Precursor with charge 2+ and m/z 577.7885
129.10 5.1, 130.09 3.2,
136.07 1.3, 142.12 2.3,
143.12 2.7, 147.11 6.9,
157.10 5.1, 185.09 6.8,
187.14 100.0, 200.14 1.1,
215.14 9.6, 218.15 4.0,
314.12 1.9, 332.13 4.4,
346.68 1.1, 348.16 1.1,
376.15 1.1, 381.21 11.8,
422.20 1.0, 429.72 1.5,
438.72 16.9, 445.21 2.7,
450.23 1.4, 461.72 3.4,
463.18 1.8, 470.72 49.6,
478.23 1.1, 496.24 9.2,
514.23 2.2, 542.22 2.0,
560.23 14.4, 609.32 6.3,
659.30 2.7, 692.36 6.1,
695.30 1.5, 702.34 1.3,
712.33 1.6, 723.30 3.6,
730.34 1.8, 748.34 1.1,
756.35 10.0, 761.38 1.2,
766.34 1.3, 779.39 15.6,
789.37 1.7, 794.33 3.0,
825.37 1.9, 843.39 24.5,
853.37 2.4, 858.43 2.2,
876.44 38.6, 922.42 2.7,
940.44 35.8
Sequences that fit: {"TIPSM(ox)LDYAK": 0.99}
Modified residues: oxidation on M5
Calculated monoisotopic mass: 1153.5689 Da
Cleavages seen: 8 of 9
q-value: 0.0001
Protein match: Phosphoserine aminotransferase (serC, A5FH28)
Position in protein: 216-225
Taxon: Flavobacterium johnsoniae
Residues whose order the peaks leave open: T1-I2
Matched peaks: {"y1": 147.11, "y2": 218.15, "y3": 381.21, "y4": 496.24, "y5": 609.32, "y6": 756.35, "y7": 843.39, "y7++": 422.20, "y8": 940.44, "y8++": 470.72, "b2": 215.14, "y1-H2O": 129.10, "y1-NH3": 130.09, "y2-H2O": 200.14, "y4-H2O": 478.23, "y6-CH4SO": 692.36, "y7-CH4SO": 779.39, "y7-H2O": 825.37, "y8-CH4SO": 876.44, "y8-H2O": 922.42, "y8-CH4SO++": 438.72, "y8-H2O++": 461.72, "a2": 187.14, "int(PS-CO)": 157.10, "int(PS)": 185.09, "int(PSM(ox)-H2O)": 314.12, "int(PSM(ox))": 332.13, "int(SM(ox)L)": 348.16, "int(M(ox)LD)": 376.15, "int(IPSM(ox))": 445.21, "int(SM(ox)LD)": 463.18, "int(PSM(ox)LD)": 560.23, "int(PSM(ox)LDY)": 723.30, "imm Y": 136.07}

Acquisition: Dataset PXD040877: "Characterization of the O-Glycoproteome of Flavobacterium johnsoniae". The origin of the sample is Flavobacterium johnsoniae UW101. The study characterises the O-glycoproteome of the gliding Bacteroidota bacterium Flavobacterium johnsoniae, identifying glycosylation sites and the major glycan structure. Cells were fractionated into membrane (cell envelope), soluble and culture fluid fractions. Each fraction was separated by SDS-PAGE into 12 bands and analysed. Conditions of this sample: strain: UW101; material: soluble fraction; extract: SDS-PAGE gel bands, trypsin digest. The peptides come from proteins digested with trypsin. The measurements were made on Orbitrap Fusion Lumos.